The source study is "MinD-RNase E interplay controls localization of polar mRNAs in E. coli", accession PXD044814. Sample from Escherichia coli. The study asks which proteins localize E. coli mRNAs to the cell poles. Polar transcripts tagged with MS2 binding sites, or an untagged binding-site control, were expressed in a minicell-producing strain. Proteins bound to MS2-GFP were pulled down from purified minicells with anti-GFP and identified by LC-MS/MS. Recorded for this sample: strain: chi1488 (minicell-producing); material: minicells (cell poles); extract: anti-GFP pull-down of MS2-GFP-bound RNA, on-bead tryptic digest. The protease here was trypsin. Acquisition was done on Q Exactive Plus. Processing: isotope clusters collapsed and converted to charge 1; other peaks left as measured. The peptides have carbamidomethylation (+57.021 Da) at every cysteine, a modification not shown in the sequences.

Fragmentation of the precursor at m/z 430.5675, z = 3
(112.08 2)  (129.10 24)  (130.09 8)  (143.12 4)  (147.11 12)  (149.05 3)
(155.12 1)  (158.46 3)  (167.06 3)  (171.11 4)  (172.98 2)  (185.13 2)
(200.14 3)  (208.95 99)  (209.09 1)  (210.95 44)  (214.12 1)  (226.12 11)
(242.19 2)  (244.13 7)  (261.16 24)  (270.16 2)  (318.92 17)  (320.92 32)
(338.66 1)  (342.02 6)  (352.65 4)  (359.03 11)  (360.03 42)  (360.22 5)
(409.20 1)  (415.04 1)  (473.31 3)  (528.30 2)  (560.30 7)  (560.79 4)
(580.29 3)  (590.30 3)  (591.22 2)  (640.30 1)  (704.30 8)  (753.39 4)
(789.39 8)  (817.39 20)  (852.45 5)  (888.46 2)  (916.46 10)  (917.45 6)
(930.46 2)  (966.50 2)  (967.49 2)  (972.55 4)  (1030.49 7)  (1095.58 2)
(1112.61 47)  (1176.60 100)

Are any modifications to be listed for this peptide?
Yes; oxidation on M3.

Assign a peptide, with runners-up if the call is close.
1) LGM(ox)DRDIIVNK [high, 99%]

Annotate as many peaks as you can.
y1-18 129.10
y1-17 130.09
a2 143.12
y1 147.11
b2 171.11
y2-17 244.13
y2 261.16
b6(2+) 352.65
y3 360.22
b7(2+) 409.20
y4 473.31
y9-64(2+) 528.30
y9(2+) 560.30
y10-17(2+) 580.29
b6-64 640.30
b6 704.30
b7-64 753.39
a7 789.39
b7 817.39
b8 930.46
y8 972.55
y10-64 1112.61
y10 1176.60

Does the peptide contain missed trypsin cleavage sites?
Missed after R5; count 1.

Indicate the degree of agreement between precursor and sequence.
-0.2 ppm, based on a calculated m/z of 430.5676.

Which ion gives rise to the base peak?
m/z 1176.60 = y10; the last 10 residues (GMDRDIIVNK), charge 1+.

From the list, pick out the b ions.
b2, b6, b7 and b8.